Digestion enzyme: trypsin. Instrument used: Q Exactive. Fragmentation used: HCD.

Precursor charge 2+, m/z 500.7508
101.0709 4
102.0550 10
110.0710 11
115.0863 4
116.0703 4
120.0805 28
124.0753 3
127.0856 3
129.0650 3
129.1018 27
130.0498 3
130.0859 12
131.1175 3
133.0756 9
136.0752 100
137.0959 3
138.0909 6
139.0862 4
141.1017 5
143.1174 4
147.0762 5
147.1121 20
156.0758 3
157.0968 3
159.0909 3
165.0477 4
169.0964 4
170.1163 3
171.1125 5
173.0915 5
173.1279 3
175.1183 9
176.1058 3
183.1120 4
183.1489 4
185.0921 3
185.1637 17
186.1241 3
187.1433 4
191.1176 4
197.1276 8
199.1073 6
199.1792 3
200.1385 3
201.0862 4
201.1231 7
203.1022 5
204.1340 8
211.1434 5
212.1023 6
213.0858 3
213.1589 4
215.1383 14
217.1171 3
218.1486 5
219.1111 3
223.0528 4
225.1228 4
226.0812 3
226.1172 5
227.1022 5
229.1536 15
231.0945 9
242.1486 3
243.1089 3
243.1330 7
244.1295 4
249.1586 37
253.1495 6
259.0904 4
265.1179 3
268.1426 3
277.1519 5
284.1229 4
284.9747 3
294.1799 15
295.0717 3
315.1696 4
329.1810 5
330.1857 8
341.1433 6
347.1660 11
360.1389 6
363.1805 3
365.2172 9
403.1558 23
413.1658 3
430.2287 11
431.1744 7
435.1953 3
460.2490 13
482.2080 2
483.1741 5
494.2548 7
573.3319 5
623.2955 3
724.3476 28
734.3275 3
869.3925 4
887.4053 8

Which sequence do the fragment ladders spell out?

Precursor m/z = 500.7508, charge = 2+, neutral mass = 999.487 Da.

From a start of water plus a proton (19.018), the y ions read from the C-terminal end:
y1 147.1121: +128.0943 = K
y2 294.1799: +147.0678 = F
y3 365.2172: +71.0373 = A
y4 494.2548: +129.0376 = E
y5 623.2955: +129.0407 = E
y6 724.3476: +101.0521 = T
y7 887.4053: +163.0577 = Y
What is left from the last y ion to MH+: 113.09 = L/I

The spectrum is assigned to LYTEEAFK, calculated mass 999.491 Da. The masses do not tell L from I, so that choice is not read from the ladders.

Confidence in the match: 99%
Ion assignments:
mz,ion
136.08,imm(Y)
249.16,a2
120.08,imm(F)
724.35,y6
129.10,y1-H2O
147.11,y1
294.18,y2
130.09,y1-NH3
102.06,imm(E)
365.22,y3
887.41,y7
431.17,int(TEEA)
494.25,y4
360.14,int(TEE)
277.15,b2
869.39,y7-H2O
623.30,y5
435.20,y7-H2O++